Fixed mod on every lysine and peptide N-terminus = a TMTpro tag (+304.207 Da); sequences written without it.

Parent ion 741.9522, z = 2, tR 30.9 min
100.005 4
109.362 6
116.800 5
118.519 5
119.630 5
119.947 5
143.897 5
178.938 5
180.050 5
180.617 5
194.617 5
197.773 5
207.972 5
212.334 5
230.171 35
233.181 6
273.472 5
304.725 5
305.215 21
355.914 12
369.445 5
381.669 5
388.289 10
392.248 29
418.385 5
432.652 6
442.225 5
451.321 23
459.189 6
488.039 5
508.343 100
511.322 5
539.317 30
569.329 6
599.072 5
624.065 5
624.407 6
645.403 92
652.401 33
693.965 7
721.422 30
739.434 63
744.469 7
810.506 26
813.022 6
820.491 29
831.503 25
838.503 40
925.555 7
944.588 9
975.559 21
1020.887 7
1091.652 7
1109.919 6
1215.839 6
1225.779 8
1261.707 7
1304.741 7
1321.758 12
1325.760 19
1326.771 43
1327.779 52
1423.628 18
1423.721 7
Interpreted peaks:
y1+ +K 451.321
y2+ +G 508.343
y3+ +H 645.403
y4+ +V 744.469
y5+ +S 831.503
y6+ +L 944.588
y7+ +F 1091.652
b1+ +S 392.248
b2+ +F 539.317
b3+ +L 652.401
b4+ +S 739.434
b5+ +V 838.503
b6+ +H 975.559
b4-H2O+ 721.422
b5-H2O+ 820.491
a2+ 511.322
a3+ 624.407
a5+ 810.506
whole tag 305.215
Call: SFLSVHGK, probability 99%
Molecular formula: C56[13C]14H113N13[15N]4O17 | Precursor mass error: +3.2 ppm | Share of listed intensity explained: 59% | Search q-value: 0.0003 | Species: Mus musculus | Residues the ladder does not order: none

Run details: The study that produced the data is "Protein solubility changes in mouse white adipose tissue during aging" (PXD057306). The specimen is from Mus musculus. Recorded for this sample: run type: fraction series; material: white adipose tissue; fraction: basic pH reverse phase fraction 40. The digesting enzyme was trypsin. Spectra were recorded on Q Exactive HF using HCD fragmentation.